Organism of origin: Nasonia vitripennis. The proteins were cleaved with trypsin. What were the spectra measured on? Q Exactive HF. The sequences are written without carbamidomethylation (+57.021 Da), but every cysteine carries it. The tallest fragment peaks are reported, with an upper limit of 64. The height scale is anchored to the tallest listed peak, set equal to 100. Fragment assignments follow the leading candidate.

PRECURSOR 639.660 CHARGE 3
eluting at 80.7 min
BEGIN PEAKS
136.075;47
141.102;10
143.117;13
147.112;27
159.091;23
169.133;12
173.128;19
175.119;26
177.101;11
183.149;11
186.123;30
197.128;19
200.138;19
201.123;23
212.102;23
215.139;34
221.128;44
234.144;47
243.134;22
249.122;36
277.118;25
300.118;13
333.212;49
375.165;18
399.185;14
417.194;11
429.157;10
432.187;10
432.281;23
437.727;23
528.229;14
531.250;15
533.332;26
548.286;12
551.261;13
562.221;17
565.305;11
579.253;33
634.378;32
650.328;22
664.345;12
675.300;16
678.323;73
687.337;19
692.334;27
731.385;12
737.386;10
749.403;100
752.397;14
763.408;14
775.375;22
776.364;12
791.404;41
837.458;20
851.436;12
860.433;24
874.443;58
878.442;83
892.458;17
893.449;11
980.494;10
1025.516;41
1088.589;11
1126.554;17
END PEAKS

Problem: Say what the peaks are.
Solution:
136.075: immonium Y
147.112: y1
169.133: a2
173.128: internal TV-CO
197.128: b2
201.123: internal TV
212.102: internal PN
215.139: internal IT
221.128: internal TF-CO
234.144: y2
249.122: internal TF
277.118: internal FE
333.212: y3
375.165: internal PNY
417.194: internal DTTV
432.187: internal PNYG
432.281: y4
531.250: b5
533.332: y5
579.253: internal PNYGF
634.378: y6
650.328: a6
678.323: b6
692.334: internal PNYGFI
731.385: y7-H2O
749.403: y7
763.408: a7
791.404: b7
860.433: y8-H2O
874.443: b8-H2O
878.442: y8
892.458: b8
1025.516: y9
1126.554: y10

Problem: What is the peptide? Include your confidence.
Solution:
1. VPNYGFITFEDTTVVSK - 99%

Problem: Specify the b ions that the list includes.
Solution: b2, b5, b6, b7 and b8.

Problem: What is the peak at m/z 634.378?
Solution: The peak at m/z 634.378 is y6: the last 6 residues (TTVVSK), charge 1+.

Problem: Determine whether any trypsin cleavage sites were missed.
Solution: None.